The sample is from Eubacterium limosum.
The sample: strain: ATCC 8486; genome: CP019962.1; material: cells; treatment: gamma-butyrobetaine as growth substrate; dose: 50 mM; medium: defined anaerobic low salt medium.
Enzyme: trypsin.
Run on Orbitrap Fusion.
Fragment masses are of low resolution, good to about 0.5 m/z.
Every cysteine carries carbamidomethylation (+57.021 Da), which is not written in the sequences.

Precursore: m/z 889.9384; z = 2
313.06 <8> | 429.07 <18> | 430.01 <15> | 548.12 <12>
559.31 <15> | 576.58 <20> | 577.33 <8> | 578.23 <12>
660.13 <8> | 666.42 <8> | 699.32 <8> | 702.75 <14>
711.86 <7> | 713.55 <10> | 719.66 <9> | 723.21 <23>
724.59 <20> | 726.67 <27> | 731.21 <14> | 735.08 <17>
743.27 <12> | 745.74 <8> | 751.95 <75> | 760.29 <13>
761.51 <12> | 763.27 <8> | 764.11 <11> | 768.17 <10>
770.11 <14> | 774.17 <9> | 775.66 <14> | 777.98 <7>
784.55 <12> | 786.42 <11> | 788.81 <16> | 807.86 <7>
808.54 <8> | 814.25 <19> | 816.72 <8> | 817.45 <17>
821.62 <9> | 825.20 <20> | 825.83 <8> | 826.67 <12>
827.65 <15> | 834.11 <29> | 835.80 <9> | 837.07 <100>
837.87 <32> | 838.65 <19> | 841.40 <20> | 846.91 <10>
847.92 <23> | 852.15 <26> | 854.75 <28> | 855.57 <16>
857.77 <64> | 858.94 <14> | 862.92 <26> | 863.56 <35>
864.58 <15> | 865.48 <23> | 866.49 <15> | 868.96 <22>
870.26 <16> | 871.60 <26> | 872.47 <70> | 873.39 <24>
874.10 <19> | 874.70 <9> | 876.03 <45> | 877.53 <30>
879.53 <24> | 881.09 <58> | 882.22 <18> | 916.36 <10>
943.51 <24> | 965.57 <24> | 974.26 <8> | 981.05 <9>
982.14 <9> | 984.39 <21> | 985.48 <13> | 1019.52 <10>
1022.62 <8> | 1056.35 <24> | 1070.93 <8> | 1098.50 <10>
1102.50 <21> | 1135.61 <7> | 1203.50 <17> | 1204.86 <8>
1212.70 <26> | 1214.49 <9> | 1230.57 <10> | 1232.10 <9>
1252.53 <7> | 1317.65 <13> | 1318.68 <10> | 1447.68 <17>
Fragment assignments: b6-NH3 (660.13), y11++ (666.42), y6 (723.21), y13++ (751.95), b7 (814.25), parent-H2O++ (881.09), b8 (943.51), y8 (965.57), b9 (1056.35), y9 (1102.50), b10 (1203.50), y10 (1230.57), b11 (1317.65), b11 isotope (1318.68)
Rank 1: IYGNTQHEIFNESVK
P(correct): 0.99
Mods: none
Molecular formula: C79H119N21O26
Calculated monoisotopic mass: 1777.8635 Da
Cleavages seen: 9 of 14
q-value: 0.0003
Measured neutral mass: 1777.862 Da
Stretches of unproven order: I1-Y2, G3-N4, E12-K15